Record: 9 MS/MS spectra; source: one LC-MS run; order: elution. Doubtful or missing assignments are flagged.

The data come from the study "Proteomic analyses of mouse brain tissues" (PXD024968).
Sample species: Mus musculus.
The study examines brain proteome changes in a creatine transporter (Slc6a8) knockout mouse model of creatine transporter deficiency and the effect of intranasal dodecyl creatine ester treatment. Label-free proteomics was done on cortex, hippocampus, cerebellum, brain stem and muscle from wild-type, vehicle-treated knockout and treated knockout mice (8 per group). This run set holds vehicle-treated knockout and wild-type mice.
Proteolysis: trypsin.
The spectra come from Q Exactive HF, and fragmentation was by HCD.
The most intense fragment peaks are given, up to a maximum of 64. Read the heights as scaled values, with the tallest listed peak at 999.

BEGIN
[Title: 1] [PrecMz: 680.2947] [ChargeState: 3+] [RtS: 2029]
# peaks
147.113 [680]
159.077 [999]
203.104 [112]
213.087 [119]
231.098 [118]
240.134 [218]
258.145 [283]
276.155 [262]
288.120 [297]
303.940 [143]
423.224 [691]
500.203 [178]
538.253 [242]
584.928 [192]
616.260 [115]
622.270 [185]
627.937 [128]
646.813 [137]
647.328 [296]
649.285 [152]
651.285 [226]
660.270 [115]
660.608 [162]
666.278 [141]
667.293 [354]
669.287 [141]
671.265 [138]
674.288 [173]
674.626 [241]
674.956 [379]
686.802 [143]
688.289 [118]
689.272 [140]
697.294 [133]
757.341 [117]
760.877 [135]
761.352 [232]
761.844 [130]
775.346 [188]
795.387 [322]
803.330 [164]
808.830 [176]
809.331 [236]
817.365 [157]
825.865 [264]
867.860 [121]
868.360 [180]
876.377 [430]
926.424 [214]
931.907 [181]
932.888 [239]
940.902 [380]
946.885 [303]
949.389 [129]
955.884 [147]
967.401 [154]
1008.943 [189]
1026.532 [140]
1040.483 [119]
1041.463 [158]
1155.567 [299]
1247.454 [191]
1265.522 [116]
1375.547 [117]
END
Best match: SAETEKEMANMKEDFEK with a sodium ion in place of a proton (+21.982 Da) (unlocalised) [fairly high, 90%]
Ions assigned: 147.113: y1; 276.155: y2; 423.224: y3; 538.253: y4; 667.293: y5; 795.387: y6; 926.424: y7; 1040.483: y8; 697.294: y11++; 761.352: y12++; 825.865: y13++; 876.377: y14++; 940.902: y15++; 651.285: y16+++; 159.077: b2; 288.120: b3; 500.203: b9++; 686.802: b12++; 808.830: b14++; 946.885: b16++; 258.145: y2-H2O; 649.285: y5-H2O; 1375.547: y11-H2O; 688.289: y11-H2O++; 867.860: y14-NH3++; 931.907: y15-H2O++; 967.401: y16-H2O++; 674.288: prec-H2O+++; 674.626: prec-NH3+++; 203.104: internal ET-CO; 213.087: internal ET-H2O; 231.098: internal ET; 674.956: prec-NH3+++ isotope; 809.331: b14++ isotope; 868.360: y14-NH3++ isotope

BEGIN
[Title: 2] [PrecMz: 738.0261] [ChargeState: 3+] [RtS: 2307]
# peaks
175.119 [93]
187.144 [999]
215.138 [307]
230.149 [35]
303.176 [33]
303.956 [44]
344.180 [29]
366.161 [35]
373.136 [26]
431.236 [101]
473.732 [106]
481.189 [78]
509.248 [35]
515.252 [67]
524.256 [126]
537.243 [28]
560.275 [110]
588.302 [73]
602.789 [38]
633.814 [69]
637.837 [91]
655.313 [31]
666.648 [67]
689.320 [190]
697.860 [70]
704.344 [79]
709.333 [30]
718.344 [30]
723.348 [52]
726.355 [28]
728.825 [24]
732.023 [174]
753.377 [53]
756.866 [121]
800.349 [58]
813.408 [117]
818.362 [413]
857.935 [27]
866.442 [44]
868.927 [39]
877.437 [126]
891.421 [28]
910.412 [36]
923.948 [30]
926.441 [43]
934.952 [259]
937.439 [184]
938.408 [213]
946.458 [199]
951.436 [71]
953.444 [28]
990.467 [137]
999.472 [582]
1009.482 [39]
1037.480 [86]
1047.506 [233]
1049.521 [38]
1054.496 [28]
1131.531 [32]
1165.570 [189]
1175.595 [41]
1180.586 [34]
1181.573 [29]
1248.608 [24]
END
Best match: TLEDQLSEVKTKEEEQQR with a sodium ion in place of a proton (+21.982 Da); the site is not settled [fairly high, 90%]
Ions assigned: 175.119: y1; 303.176: y2; 431.236: y3; 560.275: y4; 689.320: y5; 818.362: y6; 946.458: y7; 473.732: y7++; 1047.506: y8; 524.256: y8++; 1175.595: y9; 588.302: y9++; 637.837: y10++; 756.866: y12++; 813.408: y13++; 877.437: y14++; 934.952: y15++; 999.472: y16++; 666.648: y16+++; 215.138: b2; 344.180: b3; 938.408: b8; 1037.480: b9; 1165.570: b10; 633.814: b11++; 697.860: b12++; 891.421: b15++; 800.349: y6-H2O; 515.252: y8-H2O++; 704.344: y11-H2O++; 868.927: y14-NH3++; 926.441: y15-NH3++; 990.467: y16-H2O++; 1248.608: b11-H2O; 753.377: b13-H2O++; 187.144: a2; 910.412: a8; 1009.482: a9; 732.023: prec-H2O+++; 230.149: internal KT; 373.136: internal EDQ

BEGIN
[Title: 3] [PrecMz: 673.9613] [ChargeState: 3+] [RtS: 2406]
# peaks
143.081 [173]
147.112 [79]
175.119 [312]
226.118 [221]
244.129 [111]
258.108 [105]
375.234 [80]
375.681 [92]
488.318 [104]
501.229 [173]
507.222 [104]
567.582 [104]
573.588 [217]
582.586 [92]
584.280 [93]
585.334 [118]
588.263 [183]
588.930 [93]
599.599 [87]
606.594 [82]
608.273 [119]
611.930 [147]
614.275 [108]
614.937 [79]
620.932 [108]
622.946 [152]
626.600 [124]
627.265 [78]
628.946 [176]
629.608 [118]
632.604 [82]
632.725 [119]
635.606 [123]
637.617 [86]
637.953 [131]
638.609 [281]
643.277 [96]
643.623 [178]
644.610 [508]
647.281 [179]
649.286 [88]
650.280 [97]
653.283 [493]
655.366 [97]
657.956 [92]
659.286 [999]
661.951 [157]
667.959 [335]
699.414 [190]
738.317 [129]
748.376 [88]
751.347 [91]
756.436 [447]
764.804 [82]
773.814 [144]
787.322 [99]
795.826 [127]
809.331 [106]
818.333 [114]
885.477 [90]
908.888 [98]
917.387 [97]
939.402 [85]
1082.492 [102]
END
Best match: AADKDTC[Carbamidomethyl]FSTEGPNLVTR with a calcium ion in place of two protons (+37.947 Da); the site is not settled [low, 40%]; alternatively anything else [low, 60%]
Ions assigned: 175.119: y1; 375.234: y3; 488.318: y4; 699.414: y6; 756.436: y7; 588.263: y15+++; 939.402: y16++; 626.600: y16+++; 650.280: y17+++; 143.081: b2; 258.108: b3; 501.229: b5; 632.725: b11++; 585.334: y5-NH3; 809.331: y14-NH3++; 667.959: prec-H2O+++

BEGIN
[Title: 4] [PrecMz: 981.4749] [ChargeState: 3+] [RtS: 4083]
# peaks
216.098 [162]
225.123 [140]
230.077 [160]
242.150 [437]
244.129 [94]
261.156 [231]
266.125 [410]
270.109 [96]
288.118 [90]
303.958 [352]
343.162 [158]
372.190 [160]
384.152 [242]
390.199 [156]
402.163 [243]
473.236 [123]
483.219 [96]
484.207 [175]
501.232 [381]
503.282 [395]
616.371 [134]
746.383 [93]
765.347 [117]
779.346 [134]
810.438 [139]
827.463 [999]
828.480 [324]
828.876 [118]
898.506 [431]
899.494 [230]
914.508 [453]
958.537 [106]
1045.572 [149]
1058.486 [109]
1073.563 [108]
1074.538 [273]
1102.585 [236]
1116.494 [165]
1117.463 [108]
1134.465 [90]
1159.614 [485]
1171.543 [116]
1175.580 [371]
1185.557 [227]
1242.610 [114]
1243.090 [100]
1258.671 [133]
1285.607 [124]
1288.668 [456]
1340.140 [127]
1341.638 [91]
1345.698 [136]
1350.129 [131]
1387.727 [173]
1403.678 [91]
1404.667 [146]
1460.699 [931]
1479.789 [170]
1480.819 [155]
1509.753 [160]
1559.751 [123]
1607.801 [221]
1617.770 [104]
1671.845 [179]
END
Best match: LQESISDFYWYYSGKDVIEEQGKR at M+2 [fairly high, 90%]
Theoretical neutral mass: 2939.3978 Da
Ions assigned: 746.383: y6; 958.537: y8; 1073.563: y9; 1258.671: y11; 1345.698: y12; 1671.845: y14; 1185.557: y19++; 1285.607: y21++; 1350.129: y22++; 242.150: b2; 1341.638: y22-NH3++; 225.123: b2-NH3

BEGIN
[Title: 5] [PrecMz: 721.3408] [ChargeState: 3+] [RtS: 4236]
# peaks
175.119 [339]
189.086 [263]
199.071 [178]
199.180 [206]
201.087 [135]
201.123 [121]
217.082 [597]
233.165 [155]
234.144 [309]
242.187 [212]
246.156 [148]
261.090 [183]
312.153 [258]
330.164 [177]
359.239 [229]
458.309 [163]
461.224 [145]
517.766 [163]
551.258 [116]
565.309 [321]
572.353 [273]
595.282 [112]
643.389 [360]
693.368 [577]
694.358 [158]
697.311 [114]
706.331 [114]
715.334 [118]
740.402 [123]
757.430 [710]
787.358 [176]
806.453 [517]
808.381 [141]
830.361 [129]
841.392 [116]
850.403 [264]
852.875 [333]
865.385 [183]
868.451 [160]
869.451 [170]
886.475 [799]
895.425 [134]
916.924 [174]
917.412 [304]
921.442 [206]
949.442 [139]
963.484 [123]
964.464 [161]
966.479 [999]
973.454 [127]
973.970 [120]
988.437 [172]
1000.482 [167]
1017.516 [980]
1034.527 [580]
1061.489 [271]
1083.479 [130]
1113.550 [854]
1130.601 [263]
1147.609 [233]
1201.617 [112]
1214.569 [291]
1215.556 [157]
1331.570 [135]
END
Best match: no reliable match

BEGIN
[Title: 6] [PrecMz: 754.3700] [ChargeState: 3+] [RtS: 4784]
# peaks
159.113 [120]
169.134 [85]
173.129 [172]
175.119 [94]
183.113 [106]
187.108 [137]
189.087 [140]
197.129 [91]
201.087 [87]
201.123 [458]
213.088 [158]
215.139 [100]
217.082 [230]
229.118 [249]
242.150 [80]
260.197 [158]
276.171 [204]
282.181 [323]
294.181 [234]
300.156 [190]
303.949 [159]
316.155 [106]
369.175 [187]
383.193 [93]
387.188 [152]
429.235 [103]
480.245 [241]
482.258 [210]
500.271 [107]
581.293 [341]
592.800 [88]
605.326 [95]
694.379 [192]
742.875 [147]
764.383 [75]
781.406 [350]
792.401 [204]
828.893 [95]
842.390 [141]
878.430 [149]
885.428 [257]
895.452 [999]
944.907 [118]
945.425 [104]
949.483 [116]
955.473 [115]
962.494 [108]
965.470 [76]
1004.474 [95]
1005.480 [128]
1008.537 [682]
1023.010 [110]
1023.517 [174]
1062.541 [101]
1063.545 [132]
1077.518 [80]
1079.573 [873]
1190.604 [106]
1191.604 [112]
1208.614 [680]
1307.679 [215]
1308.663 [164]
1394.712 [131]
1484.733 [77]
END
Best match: unassigned

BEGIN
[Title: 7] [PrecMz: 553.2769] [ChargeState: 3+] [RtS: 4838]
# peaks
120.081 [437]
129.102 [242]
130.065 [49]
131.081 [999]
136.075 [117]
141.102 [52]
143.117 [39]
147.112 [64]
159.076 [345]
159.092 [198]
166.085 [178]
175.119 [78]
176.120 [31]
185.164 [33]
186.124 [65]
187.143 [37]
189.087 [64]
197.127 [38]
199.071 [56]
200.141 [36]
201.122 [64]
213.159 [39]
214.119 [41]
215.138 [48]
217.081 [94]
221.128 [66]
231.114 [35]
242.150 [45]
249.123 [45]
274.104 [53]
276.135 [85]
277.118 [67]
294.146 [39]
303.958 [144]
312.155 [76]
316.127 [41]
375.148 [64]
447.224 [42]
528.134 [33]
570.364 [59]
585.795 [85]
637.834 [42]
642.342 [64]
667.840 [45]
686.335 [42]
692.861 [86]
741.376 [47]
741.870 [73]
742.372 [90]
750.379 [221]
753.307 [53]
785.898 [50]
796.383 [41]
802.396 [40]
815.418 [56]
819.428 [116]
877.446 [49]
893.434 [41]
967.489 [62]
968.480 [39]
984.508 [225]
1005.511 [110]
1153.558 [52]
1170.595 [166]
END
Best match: SADTLWGIQKELQF with a sodium ion in place of a proton (+21.982 Da) (unlocalised) [fairly high, 90%]
Ions assigned: 166.085: y1; 294.146: y2; 686.335: y5; 984.508: y8; 1170.595: y9; 585.795: y9++; 642.342: y10++; 692.861: y11++; 750.379: y12++; 785.898: y13++; 159.076: b2; 274.104: b3; 375.148: b4; 276.135: y2-H2O; 277.118: y2-NH3; 796.383: y6-H2O; 967.489: y8-NH3; 1153.558: y9-NH3; 741.376: y12-H2O++; 741.870: y12-NH3++; 131.081: a2; 187.143: internal TL-CO; 189.087: internal DT-CO; 197.127: internal TL-H2O; 199.071: internal DT-H2O; 215.138: internal TL; 217.081: internal DT; 242.150: internal IQ; 120.081: imm(F); 159.092: imm(W); 742.372: y12-NH3++ isotope

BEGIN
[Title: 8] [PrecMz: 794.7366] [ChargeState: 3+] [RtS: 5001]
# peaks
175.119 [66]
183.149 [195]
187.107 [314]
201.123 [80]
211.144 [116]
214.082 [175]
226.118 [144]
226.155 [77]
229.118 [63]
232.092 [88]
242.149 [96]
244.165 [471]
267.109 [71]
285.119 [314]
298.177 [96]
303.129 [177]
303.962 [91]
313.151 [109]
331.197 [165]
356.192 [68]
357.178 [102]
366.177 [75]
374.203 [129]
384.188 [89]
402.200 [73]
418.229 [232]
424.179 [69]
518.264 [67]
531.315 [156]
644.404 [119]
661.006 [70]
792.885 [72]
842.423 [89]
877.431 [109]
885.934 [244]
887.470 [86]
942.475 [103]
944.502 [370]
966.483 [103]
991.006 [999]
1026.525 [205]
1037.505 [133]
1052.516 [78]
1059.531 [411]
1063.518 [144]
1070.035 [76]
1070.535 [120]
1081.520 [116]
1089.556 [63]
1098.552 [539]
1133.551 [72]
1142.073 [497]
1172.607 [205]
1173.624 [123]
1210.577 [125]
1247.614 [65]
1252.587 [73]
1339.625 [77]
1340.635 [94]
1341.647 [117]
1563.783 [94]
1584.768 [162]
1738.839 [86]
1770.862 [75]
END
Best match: not identified

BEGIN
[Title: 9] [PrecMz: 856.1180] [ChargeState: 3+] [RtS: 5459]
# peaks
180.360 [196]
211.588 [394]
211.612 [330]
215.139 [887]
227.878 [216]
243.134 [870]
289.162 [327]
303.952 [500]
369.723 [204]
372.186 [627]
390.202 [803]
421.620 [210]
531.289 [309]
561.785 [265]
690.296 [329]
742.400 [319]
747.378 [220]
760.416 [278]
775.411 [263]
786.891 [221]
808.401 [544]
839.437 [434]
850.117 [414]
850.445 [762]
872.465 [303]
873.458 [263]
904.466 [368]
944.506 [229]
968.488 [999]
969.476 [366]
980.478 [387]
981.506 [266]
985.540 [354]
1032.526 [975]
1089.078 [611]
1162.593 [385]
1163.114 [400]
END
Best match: ELFLKEEISLLEDLNQVIENR with a sodium ion in place of a proton (+21.982 Da) (unlocalised) [fairly high, 90%]
Ions assigned: 289.162: y2; 531.289: y4; 872.465: y7; 985.540: y8; 561.785: y9++; 839.437: y14++; 968.488: y16++; 1032.526: y17++; 1089.078: y18++; 1162.593: y19++; 775.411: y19+++; 243.134: b2; 390.202: b3; 760.416: b6; 372.186: b3-H2O; 742.400: b6-H2O; 215.139: a2; 850.117: prec-H2O+++; 850.445: prec-NH3+++